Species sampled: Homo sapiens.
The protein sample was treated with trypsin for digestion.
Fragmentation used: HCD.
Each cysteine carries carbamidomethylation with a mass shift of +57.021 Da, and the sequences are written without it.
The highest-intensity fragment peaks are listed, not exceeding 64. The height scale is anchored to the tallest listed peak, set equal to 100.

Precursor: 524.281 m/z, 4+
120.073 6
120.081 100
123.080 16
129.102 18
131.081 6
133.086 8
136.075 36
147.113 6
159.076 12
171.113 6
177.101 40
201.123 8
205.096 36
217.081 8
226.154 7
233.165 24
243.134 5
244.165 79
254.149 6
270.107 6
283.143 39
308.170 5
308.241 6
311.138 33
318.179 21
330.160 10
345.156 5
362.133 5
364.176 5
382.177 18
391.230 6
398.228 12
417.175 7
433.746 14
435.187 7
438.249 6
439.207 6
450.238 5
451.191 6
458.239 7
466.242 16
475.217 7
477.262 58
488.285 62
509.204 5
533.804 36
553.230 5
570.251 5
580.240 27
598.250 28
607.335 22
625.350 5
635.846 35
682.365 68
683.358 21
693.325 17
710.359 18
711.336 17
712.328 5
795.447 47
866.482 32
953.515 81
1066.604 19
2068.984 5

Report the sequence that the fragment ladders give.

Since the precursor at m/z 524.281 has charge 4+, its neutral mass is 2093.095 Da.

y ladder (C-terminus first), start = water + proton (19.018):
y1 147.113: +128.095 = K
y2 244.165: +97.052 = P
y3 391.230: +147.065 = F
y4 488.285: +97.055 = P
y5 625.350: +137.065 = H
y6 682.365: +57.015 = G
y7 795.447: +113.082 = L/I
y8 866.482: +71.035 = A
y9 953.515: +87.033 = S
y10 1066.604: +113.089 = L/I
Between the last y ion and the whole peptide (MH+): 1027.50 = an unassigned stretch

The b-ion series, read from the N-terminus, with a start of 1.007 (one proton):
b2 311.138: +310.131 = a gap that may be F + Y (this step gives no order)
b3 382.177: +71.039 = A
b5 598.250: +216.073 = a gap that may be D + T, or E + S (this step gives no order)
b6 711.336: +113.086 = L/I

Joining the ladders at b 711.336 and y 1066.604: 317.17 = an unassigned stretch

Reading, N- to C-terminus: [gap 310.131]A[gap 216.073]L[gap 317.17]LSALGHPFPK (unresolved stretches are given as masses). Each L may be isoleucine.

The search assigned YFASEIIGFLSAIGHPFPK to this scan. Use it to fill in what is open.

The gap of 310.131 is YF, calculated 310.132.
The gap of 216.073 is SE, calculated 216.075.
The gap of 317.17 is IGF, calculated 317.174.
Total: 2093.099 Da calculated, 2093.095 Da from the precursor.

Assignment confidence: 99%
What each peak is:
| m/z | ion |
|---|---|
| 120.081 | immonium F |
| 129.102 | y1-H2O |
| 131.081 | internal AS-CO |
| 136.075 | immonium Y |
| 147.113 | y1 |
| 159.076 | internal AS |
| 171.113 | internal IG |
| 177.101 | internal GF-CO |
| 201.123 | internal LS |
| 205.096 | internal GF |
| 217.081 | internal SE |
| 226.154 | y2-H2O |
| 243.134 | internal EI |
| 244.165 | y2 |
| 283.143 | a2 |
| 308.170 | internal IGH |
| 311.138 | b2 |
| 318.179 | internal IGF |
| 382.177 | b3 |
| 391.230 | y3 |
| 398.228 | y7 2+ |
| 433.746 | y8 2+ |
| 435.187 | internal FASE |
| 439.207 | internal GHPF |
| 451.191 | b4-H2O |
| 477.262 | y9 2+ |
| 488.285 | y4 |
| 533.804 | y10 2+ |
| 570.251 | a5 |
| 580.240 | b5-H2O |
| 598.250 | b5 |
| 607.335 | y11 2+ |
| 625.350 | y5 |
| 635.846 | y12 2+ |
| 682.365 | y6 |
| 693.325 | b6-H2O |
| 711.336 | b6 |
| 795.447 | y7 |
| 866.482 | y8 |
| 953.515 | y9 |
| 1066.604 | y10 |